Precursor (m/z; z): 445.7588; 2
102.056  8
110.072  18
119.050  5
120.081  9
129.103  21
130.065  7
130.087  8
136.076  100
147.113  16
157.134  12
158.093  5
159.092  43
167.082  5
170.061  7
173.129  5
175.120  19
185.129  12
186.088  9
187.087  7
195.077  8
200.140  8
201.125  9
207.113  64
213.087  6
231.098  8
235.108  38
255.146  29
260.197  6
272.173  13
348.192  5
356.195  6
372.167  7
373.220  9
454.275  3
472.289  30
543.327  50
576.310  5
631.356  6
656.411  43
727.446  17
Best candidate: YALAVTPR
P(correct): 99%
Modifications: none | Theoretical neutral mass: 889.5022 Da | Precursor mass error: +1.0 ppm | Intensity explained: 68% | Cleavages seen: 7 of 7 | Source protein: Mitochondrial pyruvate carrier (NCU08794, Q7RWX0) | Residues: 68-75 | Taxon: Neurospora crassa | Observed mass: 889.503 Da | Order not fixed by the main ion series: none
Fragment annotation:
136.076  immonium Y
157.134  int AL-CO
158.093  y1-NH3
173.129  int VT-CO
175.120  y1
185.129  int AL
201.125  int VT
207.113  a2
235.108  b2
255.146  y2-NH3
272.173  y2
348.192  b3
356.195  y3-NH3
373.220  y3
454.275  y4-H2O
472.289  y4
543.327  y5
656.411  y6
727.446  y7

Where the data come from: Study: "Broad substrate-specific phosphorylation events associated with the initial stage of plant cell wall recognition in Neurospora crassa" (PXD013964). Species sampled: Neurospora crassa. Sample details: strain: FGSC 2489; genotype: wild type; medium: Vogel's salts, pre-grown on 2% sucrose; treatment: D-xylose; dose: 2 mM; time: 2 minute. The enzyme used for digestion was trypsin. MS instrument: Q Exactive.